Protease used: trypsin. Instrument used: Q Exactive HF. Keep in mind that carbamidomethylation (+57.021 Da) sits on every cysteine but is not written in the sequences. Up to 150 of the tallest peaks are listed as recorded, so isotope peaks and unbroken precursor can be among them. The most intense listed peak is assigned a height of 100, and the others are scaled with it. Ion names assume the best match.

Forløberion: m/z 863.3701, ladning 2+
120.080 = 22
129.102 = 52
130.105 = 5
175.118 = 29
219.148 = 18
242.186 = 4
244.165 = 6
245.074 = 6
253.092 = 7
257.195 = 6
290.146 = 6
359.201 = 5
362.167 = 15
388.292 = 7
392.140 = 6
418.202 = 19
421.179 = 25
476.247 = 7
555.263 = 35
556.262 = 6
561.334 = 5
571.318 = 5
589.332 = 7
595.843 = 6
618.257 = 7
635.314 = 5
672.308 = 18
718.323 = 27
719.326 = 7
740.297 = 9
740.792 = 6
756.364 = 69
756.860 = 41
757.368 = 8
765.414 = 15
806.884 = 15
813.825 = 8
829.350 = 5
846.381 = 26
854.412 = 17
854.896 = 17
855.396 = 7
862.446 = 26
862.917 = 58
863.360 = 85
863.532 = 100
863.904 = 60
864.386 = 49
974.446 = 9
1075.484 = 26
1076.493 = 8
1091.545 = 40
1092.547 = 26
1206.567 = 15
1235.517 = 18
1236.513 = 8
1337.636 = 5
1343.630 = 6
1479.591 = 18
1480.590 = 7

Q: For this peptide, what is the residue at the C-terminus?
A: It is arginine (R).

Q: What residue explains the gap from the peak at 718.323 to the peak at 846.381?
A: The difference is 128.058, which corresponds to glutamine (Q), residue mass 128.059.

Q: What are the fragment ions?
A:
- 175.118: y1+
- 290.146: y2+
- 418.202: y3+
- 555.263: y4+
- 718.323: y5+
- 846.381: y6+
- 974.446: y7+
- 1075.484: y8+
- 1235.517: y9+
- 618.257: y9++
- 1479.591: y11+
- 740.297: y11++
- 813.825: y12++
- 362.167: b3+
- 829.350: y6-NH3+
- 219.148: a2+
- 863.360: precursor++
- 245.074: internal DE
- 120.080: imm. F
- 556.262: y4+ 13C
- 719.326: y5+ 13C
- 1076.493: y8+ 13C
- 1236.513: y9+ 13C
- 1480.590: y11+ 13C

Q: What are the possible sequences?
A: VFDECTQQYHQDR (0.99)

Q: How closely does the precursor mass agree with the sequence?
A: The theoretical m/z is 863.3679, which gives an error of +2.5 ppm.